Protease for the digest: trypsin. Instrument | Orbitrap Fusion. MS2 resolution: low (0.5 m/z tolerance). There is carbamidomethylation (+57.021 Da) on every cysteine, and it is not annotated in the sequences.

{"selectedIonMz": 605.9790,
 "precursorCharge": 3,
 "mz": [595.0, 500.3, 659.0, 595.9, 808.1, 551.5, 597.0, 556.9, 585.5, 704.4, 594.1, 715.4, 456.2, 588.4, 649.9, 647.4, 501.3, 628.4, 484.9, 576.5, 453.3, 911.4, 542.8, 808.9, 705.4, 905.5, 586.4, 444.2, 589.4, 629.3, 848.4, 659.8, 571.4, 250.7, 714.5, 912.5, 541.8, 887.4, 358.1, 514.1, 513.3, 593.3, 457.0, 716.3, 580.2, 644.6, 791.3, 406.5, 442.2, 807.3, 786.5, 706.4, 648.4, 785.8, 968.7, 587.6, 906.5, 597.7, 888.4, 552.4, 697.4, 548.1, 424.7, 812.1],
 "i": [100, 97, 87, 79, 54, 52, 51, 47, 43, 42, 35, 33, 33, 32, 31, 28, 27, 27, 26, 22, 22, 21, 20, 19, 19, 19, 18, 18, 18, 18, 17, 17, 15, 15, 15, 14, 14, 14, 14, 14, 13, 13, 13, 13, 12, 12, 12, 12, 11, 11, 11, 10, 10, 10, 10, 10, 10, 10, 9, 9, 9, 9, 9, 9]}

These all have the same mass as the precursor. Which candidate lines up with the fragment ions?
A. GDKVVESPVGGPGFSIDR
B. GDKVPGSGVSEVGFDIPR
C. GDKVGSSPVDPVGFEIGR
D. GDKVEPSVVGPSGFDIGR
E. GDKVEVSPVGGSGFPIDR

Best fit: E
Per candidate, the matched b and y ions number 18 for A, 9 for B, 2 for C, 14 for D and 25 for E.

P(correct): 0.99
Peak annotations:
453.3 → y9²⁺
456.2 → b9²⁺
484.9 → b10²⁺
500.3 → y4
501.3 → y4 M+1
513.3 → b11²⁺
551.5 → y11²⁺
556.9 → b12²⁺
576.5 → b13-H2O²⁺
585.5 → b13²⁺
595.0 → y12²⁺
628.4 → b6
644.6 → y13²⁺
647.4 → y5
648.4 → y5 M+1
649.9 → b14-H2O²⁺
659.0 → b14²⁺
704.4 → y6
705.4 → y6 M+1
715.4 → b7
716.3 → b7 M+1
791.3 → y7
848.4 → y8
905.5 → y9
906.5 → y9 M+1
911.4 → b9
912.5 → b9 M+1